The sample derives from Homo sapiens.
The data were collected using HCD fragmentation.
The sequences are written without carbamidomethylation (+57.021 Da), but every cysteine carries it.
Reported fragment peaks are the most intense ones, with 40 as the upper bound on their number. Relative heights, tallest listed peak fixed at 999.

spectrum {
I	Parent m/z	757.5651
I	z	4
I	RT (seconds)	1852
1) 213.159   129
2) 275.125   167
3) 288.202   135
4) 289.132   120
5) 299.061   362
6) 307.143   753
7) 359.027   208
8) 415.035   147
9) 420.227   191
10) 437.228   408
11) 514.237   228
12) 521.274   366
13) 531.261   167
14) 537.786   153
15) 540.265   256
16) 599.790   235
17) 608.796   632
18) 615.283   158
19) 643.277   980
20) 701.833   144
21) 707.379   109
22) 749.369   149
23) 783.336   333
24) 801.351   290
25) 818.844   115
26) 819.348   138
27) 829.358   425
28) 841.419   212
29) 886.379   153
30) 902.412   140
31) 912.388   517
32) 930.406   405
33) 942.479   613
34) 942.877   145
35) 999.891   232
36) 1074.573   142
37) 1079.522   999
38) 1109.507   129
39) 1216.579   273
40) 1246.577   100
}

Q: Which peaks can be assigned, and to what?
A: y2 = 307.14 | y3 = 420.23 | y4 = 521.27 | y6 = 707.38 | y9 = 1109.51 | y13++ = 818.84 | y16++ = 999.89 | b4 = 514.24 | b5 = 643.28 | b6 = 829.36 | b7 = 930.41 | y2-H2O = 289.13 | b7-H2O = 912.39 | a5 = 615.28 | a7 = 902.41 | y13++ isotope = 819.35

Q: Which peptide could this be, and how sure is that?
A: RNNEEWTVDSCTECHCQNSVTICK (0.99)

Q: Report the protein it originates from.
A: Thrombospondin-1 (THBS1, P07996), residues 326 to 349.